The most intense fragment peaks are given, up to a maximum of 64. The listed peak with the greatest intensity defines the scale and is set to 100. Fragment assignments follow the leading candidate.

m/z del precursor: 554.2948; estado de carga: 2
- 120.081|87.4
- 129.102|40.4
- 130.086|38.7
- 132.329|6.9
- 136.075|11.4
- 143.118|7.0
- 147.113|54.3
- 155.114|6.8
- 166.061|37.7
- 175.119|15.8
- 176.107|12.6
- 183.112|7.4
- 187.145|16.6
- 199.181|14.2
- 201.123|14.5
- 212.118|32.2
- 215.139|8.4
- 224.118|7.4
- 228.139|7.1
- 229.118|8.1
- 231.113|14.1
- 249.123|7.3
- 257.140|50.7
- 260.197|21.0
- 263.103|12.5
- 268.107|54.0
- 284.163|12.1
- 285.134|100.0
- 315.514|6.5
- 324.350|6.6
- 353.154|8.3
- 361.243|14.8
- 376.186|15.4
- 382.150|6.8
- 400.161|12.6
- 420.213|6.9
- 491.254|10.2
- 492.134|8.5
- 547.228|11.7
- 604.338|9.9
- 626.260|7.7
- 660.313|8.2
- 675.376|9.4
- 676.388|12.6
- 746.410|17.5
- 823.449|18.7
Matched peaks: 147.113 -> y1+ +K | 260.197 -> y2+ +L | 361.243 -> y3+ +T | 676.388 -> y6+ +DLS | 823.449 -> y7+ +F | 285.134 -> b2+ +FH | 547.228 -> b4+ +FD | 660.313 -> b5+ +L | 129.102 -> y1-H2O+ | 130.086 -> y1-NH3+ | 257.140 -> a2+ | 183.112 -> LS-H2O internal | 187.145 -> TL-CO internal | 201.123 -> LS internal | 215.139 -> TL internal | 229.118 -> DL internal | 263.103 -> FD internal | 376.186 -> FDL internal | 400.161 -> HFD internal | 120.081 -> immonium F
Candidates: {"FHFDLSTLK": 0.99}
Modified residues: none
Error: -0.9 ppm
Intensity explained: 62%
Cleavages seen: 7 of 8
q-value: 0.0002
From protein: Fimbrial usher protein (PMI0534, B4EV66)
Location: 136-144
Species: Proteus mirabilis
Measured neutral mass: 1106.575 Da

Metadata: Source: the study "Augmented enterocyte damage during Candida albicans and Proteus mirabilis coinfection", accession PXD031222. Species listed for the study: Candida albicans and Proteus mirabilis HI4320. Conditions of this sample: strain: HI4320; medium: KBM cell culture medium; treatment: none (unconditioned medium); time: 5 h. Protease used: trypsin. Instrument | Q Exactive HF.